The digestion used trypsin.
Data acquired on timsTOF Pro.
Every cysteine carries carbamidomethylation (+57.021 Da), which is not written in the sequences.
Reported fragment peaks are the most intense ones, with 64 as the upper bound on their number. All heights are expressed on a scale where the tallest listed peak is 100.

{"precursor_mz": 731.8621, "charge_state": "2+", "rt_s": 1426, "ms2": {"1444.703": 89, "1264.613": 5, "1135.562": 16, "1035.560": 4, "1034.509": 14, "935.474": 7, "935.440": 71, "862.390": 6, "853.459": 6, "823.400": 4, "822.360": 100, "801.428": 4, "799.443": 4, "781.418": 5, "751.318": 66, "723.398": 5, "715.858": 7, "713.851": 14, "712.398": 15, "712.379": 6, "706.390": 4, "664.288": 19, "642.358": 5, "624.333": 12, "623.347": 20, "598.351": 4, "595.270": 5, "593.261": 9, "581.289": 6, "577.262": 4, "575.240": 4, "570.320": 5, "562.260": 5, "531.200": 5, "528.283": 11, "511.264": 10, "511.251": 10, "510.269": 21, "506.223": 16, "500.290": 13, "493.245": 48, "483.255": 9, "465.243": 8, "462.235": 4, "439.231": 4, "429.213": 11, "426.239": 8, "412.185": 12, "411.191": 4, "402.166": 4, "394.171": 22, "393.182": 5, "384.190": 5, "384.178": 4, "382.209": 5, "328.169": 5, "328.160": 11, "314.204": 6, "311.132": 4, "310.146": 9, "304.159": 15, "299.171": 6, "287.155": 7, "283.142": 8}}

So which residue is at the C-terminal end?
Arginine [R].

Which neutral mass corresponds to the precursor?
Evaluating 2 × (m/z − 1.00728) gives 1461.710 Da.

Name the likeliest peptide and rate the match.
1. QAGATVLASASSDER (almost certain)

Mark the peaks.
{"304.159": "y2", "310.146": "b4-H2O", "311.132": "b4-NH3", "328.160": "b4", "402.166": "y3-NH3", "411.191": "b5-H2O", "412.185": "b5-NH3", "429.213": "b5", "506.223": "y4", "510.269": "b6-H2O", "511.251": "b6-NH3", "528.283": "b6", "575.240": "y5-H2O", "593.261": "y5", "623.347": "b7-H2O", "624.333": "b7-NH3", "664.288": "y6", "712.398": "b8", "751.318": "y7", "781.418": "b9-H2O", "799.443": "b9", "822.360": "y8", "935.440": "y9", "1034.509": "y10", "1135.562": "y11"}

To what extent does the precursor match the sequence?
Error in ppm: +2.5 (calculated m/z 731.8603).

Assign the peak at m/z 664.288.
The peak at m/z 664.288 is assigned to y6, which represents the last 6 residues (ASSDER), charge 1+.

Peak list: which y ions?
y2, y4, y5, y6, y7, y8, y9, y10 and y11.

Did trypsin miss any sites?
There are none.